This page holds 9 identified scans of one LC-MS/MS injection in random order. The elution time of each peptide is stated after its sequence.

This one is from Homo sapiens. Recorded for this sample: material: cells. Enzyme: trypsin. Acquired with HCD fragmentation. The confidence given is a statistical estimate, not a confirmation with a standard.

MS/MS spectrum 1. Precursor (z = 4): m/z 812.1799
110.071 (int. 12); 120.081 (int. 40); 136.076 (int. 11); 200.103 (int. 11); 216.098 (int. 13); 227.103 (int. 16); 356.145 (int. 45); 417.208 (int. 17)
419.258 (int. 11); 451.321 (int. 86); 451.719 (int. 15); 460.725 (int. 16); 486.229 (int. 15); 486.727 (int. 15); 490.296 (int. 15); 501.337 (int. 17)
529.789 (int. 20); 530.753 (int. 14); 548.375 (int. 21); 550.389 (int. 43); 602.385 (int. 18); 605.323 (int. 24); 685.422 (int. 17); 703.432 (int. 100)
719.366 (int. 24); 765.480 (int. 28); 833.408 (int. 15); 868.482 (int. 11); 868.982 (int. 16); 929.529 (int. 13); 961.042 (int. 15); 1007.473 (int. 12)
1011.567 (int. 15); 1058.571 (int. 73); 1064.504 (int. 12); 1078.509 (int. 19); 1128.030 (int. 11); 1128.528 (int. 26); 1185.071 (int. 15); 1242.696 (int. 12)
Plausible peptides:
1) [+304.2071]-NADNNSSAFTALSEERDQLLSQVK[+304.2071]: almost certain
Annotated peaks:
110.071 (int. 12) = unassigned; 120.081 (int. 40) = immonium F; 136.076 (int. 11) = unassigned; 200.103 (int. 11) = unassigned; 216.098 (int. 13) = unassigned; 227.103 (int. 16) = unassigned; 356.145 (int. 45) = unassigned; 417.208 (int. 17) = unassigned
419.258 (int. 11) = b1; 451.321 (int. 86) = y1; 451.719 (int. 15) = unassigned; 460.725 (int. 16) = unassigned; 486.229 (int. 15) = unassigned; 486.727 (int. 15) = unassigned; 490.296 (int. 15) = b2; 501.337 (int. 17) = unassigned
529.789 (int. 20) = unassigned; 530.753 (int. 14) = unassigned; 548.375 (int. 21) = unassigned; 550.389 (int. 43) = y2; 602.385 (int. 18) = unassigned; 605.323 (int. 24) = b3; 685.422 (int. 17) = unassigned; 703.432 (int. 100) = unassigned
719.366 (int. 24) = b4; 765.480 (int. 28) = y4; 833.408 (int. 15) = b5; 868.482 (int. 11) = y12++; 868.982 (int. 16) = y12++ isotope; 929.529 (int. 13) = unassigned; 961.042 (int. 15) = unassigned; 1007.473 (int. 12) = b7
1011.567 (int. 15) = unassigned; 1058.571 (int. 73) = unassigned; 1064.504 (int. 12) = unassigned; 1078.509 (int. 19) = b8; 1128.030 (int. 11) = b18++; 1128.528 (int. 26) = b18++ isotope; 1185.071 (int. 15) = unassigned; 1242.696 (int. 12) = unassigned
Retention time: 79.8 min

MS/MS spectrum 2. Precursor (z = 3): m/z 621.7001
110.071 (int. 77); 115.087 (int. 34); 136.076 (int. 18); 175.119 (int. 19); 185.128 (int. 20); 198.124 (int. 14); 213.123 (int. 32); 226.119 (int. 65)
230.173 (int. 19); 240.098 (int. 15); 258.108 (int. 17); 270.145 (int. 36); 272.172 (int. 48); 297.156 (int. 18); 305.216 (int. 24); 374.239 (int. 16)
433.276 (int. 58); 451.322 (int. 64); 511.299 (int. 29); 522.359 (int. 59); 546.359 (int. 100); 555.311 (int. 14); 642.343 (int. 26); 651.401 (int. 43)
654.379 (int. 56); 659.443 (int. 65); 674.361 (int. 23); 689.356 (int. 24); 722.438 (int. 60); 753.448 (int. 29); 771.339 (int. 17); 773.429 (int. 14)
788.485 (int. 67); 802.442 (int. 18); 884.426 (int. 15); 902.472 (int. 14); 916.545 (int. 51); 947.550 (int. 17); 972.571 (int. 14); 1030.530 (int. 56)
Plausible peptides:
1) [+304.2071]-QLLEQPQAEAK[+304.2071]: almost certain
Annotated peaks:
110.071 (int. 77) = unassigned; 115.087 (int. 34) = unassigned; 136.076 (int. 18) = unassigned; 175.119 (int. 19) = unassigned; 185.128 (int. 20) = unassigned; 198.124 (int. 14) = QP-CO internal; 213.123 (int. 32) = unassigned; 226.119 (int. 65) = QP internal
230.173 (int. 19) = unassigned; 240.098 (int. 15) = EQ-H2O internal; 258.108 (int. 17) = EQ internal; 270.145 (int. 36) = unassigned; 272.172 (int. 48) = unassigned; 297.156 (int. 18) = PQA internal; 305.216 (int. 24) = intact tag; 374.239 (int. 16) = unassigned
433.276 (int. 58) = b1; 451.322 (int. 64) = y1; 511.299 (int. 29) = unassigned; 522.359 (int. 59) = y2; 546.359 (int. 100) = b2; 555.311 (int. 14) = unassigned; 642.343 (int. 26) = unassigned; 651.401 (int. 43) = y3
654.379 (int. 56) = unassigned; 659.443 (int. 65) = b3; 674.361 (int. 23) = unassigned; 689.356 (int. 24) = unassigned; 722.438 (int. 60) = y4; 753.448 (int. 29) = unassigned; 771.339 (int. 17) = unassigned; 773.429 (int. 14) = unassigned
788.485 (int. 67) = b4; 802.442 (int. 18) = unassigned; 884.426 (int. 15) = unassigned; 902.472 (int. 14) = unassigned; 916.545 (int. 51) = b5; 947.550 (int. 17) = y6; 972.571 (int. 14) = unassigned; 1030.530 (int. 56) = unassigned
Retention time: 40.7 min

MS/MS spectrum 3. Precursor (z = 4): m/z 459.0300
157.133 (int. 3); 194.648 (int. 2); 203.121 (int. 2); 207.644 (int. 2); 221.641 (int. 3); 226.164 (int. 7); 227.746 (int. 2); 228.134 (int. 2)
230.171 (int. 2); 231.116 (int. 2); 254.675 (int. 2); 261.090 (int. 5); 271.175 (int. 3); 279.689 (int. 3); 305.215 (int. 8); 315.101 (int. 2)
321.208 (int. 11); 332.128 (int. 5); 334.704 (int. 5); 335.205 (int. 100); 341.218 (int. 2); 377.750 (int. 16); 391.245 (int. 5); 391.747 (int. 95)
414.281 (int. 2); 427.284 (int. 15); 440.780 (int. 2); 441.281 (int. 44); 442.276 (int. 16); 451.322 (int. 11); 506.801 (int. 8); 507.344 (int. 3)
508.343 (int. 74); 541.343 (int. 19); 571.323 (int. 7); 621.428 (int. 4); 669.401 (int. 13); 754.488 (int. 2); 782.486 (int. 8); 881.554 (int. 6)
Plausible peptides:
1) [+304.2071]-HVQLVMEAIGK[+304.2071]: almost certain
Annotated peaks:
157.133 (int. 3) = unassigned; 194.648 (int. 2) = unassigned; 203.121 (int. 2) = VM-CO internal; 207.644 (int. 2) = unassigned; 221.641 (int. 3) = b1++; 226.164 (int. 7) = y1++; 227.746 (int. 2) = unassigned; 228.134 (int. 2) = VQ internal
230.171 (int. 2) = unassigned; 231.116 (int. 2) = VM internal; 254.675 (int. 2) = y2++; 261.090 (int. 5) = ME internal; 271.175 (int. 3) = b2++; 279.689 (int. 3) = unassigned; 305.215 (int. 8) = intact tag; 315.101 (int. 2) = unassigned
321.208 (int. 11) = unassigned; 332.128 (int. 5) = MEA internal; 334.704 (int. 5) = unassigned; 335.205 (int. 100) = b3++; 341.218 (int. 2) = VQL internal; 377.750 (int. 16) = unassigned; 391.245 (int. 5) = unassigned; 391.747 (int. 95) = b4++
414.281 (int. 2) = a1; 427.284 (int. 15) = unassigned; 440.780 (int. 2) = unassigned; 441.281 (int. 44) = b5++; 442.276 (int. 16) = b1; 451.322 (int. 11) = y1; 506.801 (int. 8) = b6++; 507.344 (int. 3) = unassigned
508.343 (int. 74) = y2; 541.343 (int. 19) = b2; 571.323 (int. 7) = b7++; 621.428 (int. 4) = y3; 669.401 (int. 13) = b3; 754.488 (int. 2) = a4; 782.486 (int. 8) = b4; 881.554 (int. 6) = b5
Retention time: 59.0 min

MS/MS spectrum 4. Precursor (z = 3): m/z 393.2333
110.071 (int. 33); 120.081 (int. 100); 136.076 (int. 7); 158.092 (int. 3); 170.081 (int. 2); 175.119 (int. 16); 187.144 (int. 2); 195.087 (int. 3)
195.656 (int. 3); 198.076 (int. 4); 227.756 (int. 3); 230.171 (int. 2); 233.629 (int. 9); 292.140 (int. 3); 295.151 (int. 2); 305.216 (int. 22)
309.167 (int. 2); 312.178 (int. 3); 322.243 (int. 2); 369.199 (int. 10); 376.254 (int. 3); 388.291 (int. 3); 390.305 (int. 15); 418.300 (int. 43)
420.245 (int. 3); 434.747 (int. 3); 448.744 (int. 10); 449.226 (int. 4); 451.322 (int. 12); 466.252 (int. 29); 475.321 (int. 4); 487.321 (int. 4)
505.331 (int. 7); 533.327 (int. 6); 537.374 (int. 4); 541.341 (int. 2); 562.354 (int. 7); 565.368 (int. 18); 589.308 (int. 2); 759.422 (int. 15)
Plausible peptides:
1) [+304.2071]-IFFPGHR: almost certain
Annotated peaks:
110.071 (int. 33) = immonium H; 120.081 (int. 100) = immonium F; 136.076 (int. 7) = unassigned; 158.092 (int. 3) = y1-NH3; 170.081 (int. 2) = unassigned; 175.119 (int. 16) = y1; 187.144 (int. 2) = unassigned; 195.087 (int. 3) = GH internal
195.656 (int. 3) = unassigned; 198.076 (int. 4) = unassigned; 227.756 (int. 3) = unassigned; 230.171 (int. 2) = unassigned; 233.629 (int. 9) = y4++; 292.140 (int. 3) = PGH internal; 295.151 (int. 2) = y2-NH3; 305.216 (int. 22) = intact tag
309.167 (int. 2) = unassigned; 312.178 (int. 3) = y2; 322.243 (int. 2) = unassigned; 369.199 (int. 10) = y3; 376.254 (int. 3) = unassigned; 388.291 (int. 3) = unassigned; 390.305 (int. 15) = a1; 418.300 (int. 43) = b1
420.245 (int. 3) = unassigned; 434.747 (int. 3) = unassigned; 448.744 (int. 10) = unassigned; 449.226 (int. 4) = y4-NH3; 451.322 (int. 12) = unassigned; 466.252 (int. 29) = y4; 475.321 (int. 4) = unassigned; 487.321 (int. 4) = unassigned
505.331 (int. 7) = unassigned; 533.327 (int. 6) = unassigned; 537.374 (int. 4) = a2; 541.341 (int. 2) = unassigned; 562.354 (int. 7) = unassigned; 565.368 (int. 18) = b2; 589.308 (int. 2) = unassigned; 759.422 (int. 15) = unassigned
Retention time: 39.1 min

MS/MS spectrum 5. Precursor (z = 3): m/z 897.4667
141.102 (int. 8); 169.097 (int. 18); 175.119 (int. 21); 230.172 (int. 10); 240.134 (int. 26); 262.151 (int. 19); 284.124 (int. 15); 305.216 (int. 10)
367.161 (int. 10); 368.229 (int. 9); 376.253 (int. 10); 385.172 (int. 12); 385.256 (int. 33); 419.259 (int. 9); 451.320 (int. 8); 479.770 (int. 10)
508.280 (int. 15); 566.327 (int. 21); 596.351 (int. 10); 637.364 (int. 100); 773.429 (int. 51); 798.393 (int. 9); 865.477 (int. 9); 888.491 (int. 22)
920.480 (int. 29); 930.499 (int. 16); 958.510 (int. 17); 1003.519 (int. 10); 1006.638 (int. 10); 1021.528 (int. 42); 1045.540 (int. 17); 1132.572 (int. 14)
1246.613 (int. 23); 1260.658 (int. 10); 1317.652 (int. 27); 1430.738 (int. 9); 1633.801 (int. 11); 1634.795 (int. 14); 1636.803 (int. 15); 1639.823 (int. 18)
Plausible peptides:
1) [+304.2071]-NFAPGETPAAIANSSGQPYQPLR: almost certain
Annotated peaks:
141.102 (int. 8) = AP-CO internal; 169.097 (int. 18) = AP internal; 175.119 (int. 21) = y1; 230.172 (int. 10) = unassigned; 240.134 (int. 26) = PAA internal; 262.151 (int. 19) = unassigned; 284.124 (int. 15) = PGE internal; 305.216 (int. 10) = intact tag
367.161 (int. 10) = unassigned; 368.229 (int. 9) = y3-NH3; 376.253 (int. 10) = unassigned; 385.172 (int. 12) = PGET internal; 385.256 (int. 33) = y3; 419.259 (int. 9) = b1; 451.320 (int. 8) = unassigned; 479.770 (int. 10) = unassigned
508.280 (int. 15) = unassigned; 566.327 (int. 21) = b2; 596.351 (int. 10) = unassigned; 637.364 (int. 100) = b3; 773.429 (int. 51) = y6; 798.393 (int. 9) = unassigned; 865.477 (int. 9) = unassigned; 888.491 (int. 22) = unassigned
920.480 (int. 29) = b6; 930.499 (int. 16) = unassigned; 958.510 (int. 17) = y8; 1003.519 (int. 10) = b7-H2O; 1006.638 (int. 10) = unassigned; 1021.528 (int. 42) = b7; 1045.540 (int. 17) = y9; 1132.572 (int. 14) = y10
1246.613 (int. 23) = y11; 1260.658 (int. 10) = b10; 1317.652 (int. 27) = y12; 1430.738 (int. 9) = y13; 1633.801 (int. 11) = unassigned; 1634.795 (int. 14) = unassigned; 1636.803 (int. 15) = unassigned; 1639.823 (int. 18) = unassigned
Retention time: 58.7 min

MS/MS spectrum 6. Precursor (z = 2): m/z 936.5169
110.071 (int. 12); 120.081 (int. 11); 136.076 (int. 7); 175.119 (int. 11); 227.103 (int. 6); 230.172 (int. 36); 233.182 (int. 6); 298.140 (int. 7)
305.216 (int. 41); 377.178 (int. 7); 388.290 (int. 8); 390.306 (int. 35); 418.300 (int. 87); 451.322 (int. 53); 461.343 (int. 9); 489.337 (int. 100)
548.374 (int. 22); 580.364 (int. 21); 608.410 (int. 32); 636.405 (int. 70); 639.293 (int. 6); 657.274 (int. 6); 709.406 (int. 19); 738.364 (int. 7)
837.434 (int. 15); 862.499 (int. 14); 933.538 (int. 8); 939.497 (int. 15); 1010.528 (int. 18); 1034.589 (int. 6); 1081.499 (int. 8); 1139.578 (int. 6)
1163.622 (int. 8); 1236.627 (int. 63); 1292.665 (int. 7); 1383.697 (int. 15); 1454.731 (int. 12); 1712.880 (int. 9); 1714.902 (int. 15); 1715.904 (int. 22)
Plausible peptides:
1) [+304.2071]-LAFPEATEEEK[+304.2071]: almost certain
Annotated peaks:
110.071 (int. 12) = unassigned; 120.081 (int. 11) = immonium F; 136.076 (int. 7) = unassigned; 175.119 (int. 11) = unassigned; 227.103 (int. 6) = PE internal; 230.172 (int. 36) = unassigned; 233.182 (int. 6) = unassigned; 298.140 (int. 7) = PEA internal
305.216 (int. 41) = intact tag; 377.178 (int. 7) = unassigned; 388.290 (int. 8) = unassigned; 390.306 (int. 35) = a1; 418.300 (int. 87) = b1; 451.322 (int. 53) = y1; 461.343 (int. 9) = a2; 489.337 (int. 100) = b2
548.374 (int. 22) = unassigned; 580.364 (int. 21) = y2; 608.410 (int. 32) = a3; 636.405 (int. 70) = b3; 639.293 (int. 6) = unassigned; 657.274 (int. 6) = PEATEE internal; 709.406 (int. 19) = y3; 738.364 (int. 7) = unassigned
837.434 (int. 15) = unassigned; 862.499 (int. 14) = b5; 933.538 (int. 8) = b6; 939.497 (int. 15) = y5; 1010.528 (int. 18) = y6; 1034.589 (int. 6) = b7; 1081.499 (int. 8) = unassigned; 1139.578 (int. 6) = y7
1163.622 (int. 8) = b8; 1236.627 (int. 63) = y8; 1292.665 (int. 7) = b9; 1383.697 (int. 15) = y9; 1454.731 (int. 12) = y10; 1712.880 (int. 9) = unassigned; 1714.902 (int. 15) = unassigned; 1715.904 (int. 22) = unassigned
Retention time: 55.6 min

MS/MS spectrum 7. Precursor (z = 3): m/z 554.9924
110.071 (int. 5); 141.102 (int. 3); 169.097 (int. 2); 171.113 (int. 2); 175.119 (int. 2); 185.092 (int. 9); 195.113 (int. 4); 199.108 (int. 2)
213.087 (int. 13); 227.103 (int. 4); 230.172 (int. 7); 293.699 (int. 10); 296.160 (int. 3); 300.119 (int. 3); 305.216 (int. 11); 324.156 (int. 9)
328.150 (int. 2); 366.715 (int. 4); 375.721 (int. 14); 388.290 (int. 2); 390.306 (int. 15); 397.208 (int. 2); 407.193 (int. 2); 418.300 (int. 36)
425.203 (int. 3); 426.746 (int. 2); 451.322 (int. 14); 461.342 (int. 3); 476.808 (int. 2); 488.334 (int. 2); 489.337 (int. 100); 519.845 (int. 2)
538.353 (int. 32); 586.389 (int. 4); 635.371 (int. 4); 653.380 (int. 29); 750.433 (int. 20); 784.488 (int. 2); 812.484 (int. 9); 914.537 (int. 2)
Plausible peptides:
1) [+304.2071]-IAPPETPDSK[+304.2071]: almost certain
Annotated peaks:
110.071 (int. 5) = unassigned; 141.102 (int. 3) = AP-CO internal; 169.097 (int. 2) = AP internal; 171.113 (int. 2) = TP-CO internal; 175.119 (int. 2) = unassigned; 185.092 (int. 9) = PD-CO internal; 195.113 (int. 4) = PP internal; 199.108 (int. 2) = TP internal
213.087 (int. 13) = PD internal; 227.103 (int. 4) = PE internal; 230.172 (int. 7) = unassigned; 293.699 (int. 10) = unassigned; 296.160 (int. 3) = unassigned; 300.119 (int. 3) = PDS internal; 305.216 (int. 11) = intact tag; 324.156 (int. 9) = PPE internal
328.150 (int. 2) = PET internal; 366.715 (int. 4) = y4-H2O++; 375.721 (int. 14) = y4++; 388.290 (int. 2) = unassigned; 390.306 (int. 15) = a1; 397.208 (int. 2) = unassigned; 407.193 (int. 2) = unassigned; 418.300 (int. 36) = b1
425.203 (int. 3) = PPET internal; 426.746 (int. 2) = unassigned; 451.322 (int. 14) = y1; 461.342 (int. 3) = a2; 476.808 (int. 2) = unassigned; 488.334 (int. 2) = unassigned; 489.337 (int. 100) = b2; 519.845 (int. 2) = unassigned
538.353 (int. 32) = y2; 586.389 (int. 4) = b3; 635.371 (int. 4) = y3-H2O; 653.380 (int. 29) = y3; 750.433 (int. 20) = y4; 784.488 (int. 2) = a5; 812.484 (int. 9) = b5; 914.537 (int. 2) = unassigned
Retention time: 35.0 min

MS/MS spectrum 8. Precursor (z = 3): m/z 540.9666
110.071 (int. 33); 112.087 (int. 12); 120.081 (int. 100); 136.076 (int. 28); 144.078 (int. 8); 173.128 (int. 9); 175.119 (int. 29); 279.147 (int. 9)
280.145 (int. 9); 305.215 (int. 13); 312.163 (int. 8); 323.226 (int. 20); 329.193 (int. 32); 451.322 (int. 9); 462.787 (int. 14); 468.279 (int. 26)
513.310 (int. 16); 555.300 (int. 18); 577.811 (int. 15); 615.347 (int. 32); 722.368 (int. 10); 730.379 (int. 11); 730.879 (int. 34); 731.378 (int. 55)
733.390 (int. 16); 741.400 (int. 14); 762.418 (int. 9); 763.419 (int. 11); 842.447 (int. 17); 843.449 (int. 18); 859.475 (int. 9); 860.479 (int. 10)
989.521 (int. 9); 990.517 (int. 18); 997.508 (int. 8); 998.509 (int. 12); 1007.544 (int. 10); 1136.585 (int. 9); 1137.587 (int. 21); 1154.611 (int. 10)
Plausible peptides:
1) [+304.2071]-YFFTSVSRPGR: almost certain
Annotated peaks:
110.071 (int. 33) = unassigned; 112.087 (int. 12) = immonium R-NH3; 120.081 (int. 100) = immonium F; 136.076 (int. 28) = immonium Y; 144.078 (int. 8) = unassigned; 173.128 (int. 9) = unassigned; 175.119 (int. 29) = y1; 279.147 (int. 9) = unassigned
280.145 (int. 9) = unassigned; 305.215 (int. 13) = intact tag; 312.163 (int. 8) = unassigned; 323.226 (int. 20) = unassigned; 329.193 (int. 32) = y3; 451.322 (int. 9) = unassigned; 462.787 (int. 14) = unassigned; 468.279 (int. 26) = b1
513.310 (int. 16) = unassigned; 555.300 (int. 18) = y5-NH3; 577.811 (int. 15) = unassigned; 615.347 (int. 32) = b2; 722.368 (int. 10) = unassigned; 730.379 (int. 11) = unassigned; 730.879 (int. 34) = unassigned; 731.378 (int. 55) = unassigned
733.390 (int. 16) = unassigned; 741.400 (int. 14) = y7-NH3; 762.418 (int. 9) = b3; 763.419 (int. 11) = unassigned; 842.447 (int. 17) = y8-NH3; 843.449 (int. 18) = y8-NH3 isotope; 859.475 (int. 9) = y8; 860.479 (int. 10) = y8 isotope
989.521 (int. 9) = y9-NH3; 990.517 (int. 18) = unassigned; 997.508 (int. 8) = unassigned; 998.509 (int. 12) = unassigned; 1007.544 (int. 10) = unassigned; 1136.585 (int. 9) = unassigned; 1137.587 (int. 21) = unassigned; 1154.611 (int. 10) = unassigned
Retention time: 44.4 min

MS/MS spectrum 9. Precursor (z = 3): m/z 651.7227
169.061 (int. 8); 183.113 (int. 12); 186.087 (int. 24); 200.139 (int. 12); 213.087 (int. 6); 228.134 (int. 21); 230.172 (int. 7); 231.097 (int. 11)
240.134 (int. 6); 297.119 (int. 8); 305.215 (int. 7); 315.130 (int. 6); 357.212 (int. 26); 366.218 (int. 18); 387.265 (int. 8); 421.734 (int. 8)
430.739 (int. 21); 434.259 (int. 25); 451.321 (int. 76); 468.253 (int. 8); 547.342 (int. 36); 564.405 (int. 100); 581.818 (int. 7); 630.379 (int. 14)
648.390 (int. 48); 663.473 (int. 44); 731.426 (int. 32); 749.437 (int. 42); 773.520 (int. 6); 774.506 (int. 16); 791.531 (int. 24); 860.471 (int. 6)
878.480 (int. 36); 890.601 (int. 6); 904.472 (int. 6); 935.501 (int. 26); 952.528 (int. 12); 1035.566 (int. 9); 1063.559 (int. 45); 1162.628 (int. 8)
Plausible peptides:
1) [+304.2071]-EITTEGQVQVLK[+304.2071]: almost certain
Annotated peaks:
169.061 (int. 8) = unassigned; 183.113 (int. 12) = unassigned; 186.087 (int. 24) = GQ internal; 200.139 (int. 12) = QV-CO internal; 213.087 (int. 6) = TE-H2O internal; 228.134 (int. 21) = QV internal; 230.172 (int. 7) = unassigned; 231.097 (int. 11) = TE internal
240.134 (int. 6) = unassigned; 297.119 (int. 8) = EGQ-H2O internal; 305.215 (int. 7) = intact tag; 315.130 (int. 6) = EGQ internal; 357.212 (int. 26) = unassigned; 366.218 (int. 18) = unassigned; 387.265 (int. 8) = unassigned; 421.734 (int. 8) = unassigned
430.739 (int. 21) = unassigned; 434.259 (int. 25) = b1; 451.321 (int. 76) = y1; 468.253 (int. 8) = unassigned; 547.342 (int. 36) = b2; 564.405 (int. 100) = y2; 581.818 (int. 7) = unassigned; 630.379 (int. 14) = b3-H2O
648.390 (int. 48) = b3; 663.473 (int. 44) = y3; 731.426 (int. 32) = b4-H2O; 749.437 (int. 42) = b4; 773.520 (int. 6) = y4-H2O; 774.506 (int. 16) = y4-NH3; 791.531 (int. 24) = y4; 860.471 (int. 6) = b5-H2O
878.480 (int. 36) = b5; 890.601 (int. 6) = y5; 904.472 (int. 6) = unassigned; 935.501 (int. 26) = b6; 952.528 (int. 12) = unassigned; 1035.566 (int. 9) = a7; 1063.559 (int. 45) = b7; 1162.628 (int. 8) = b8
Retention time: 51.9 min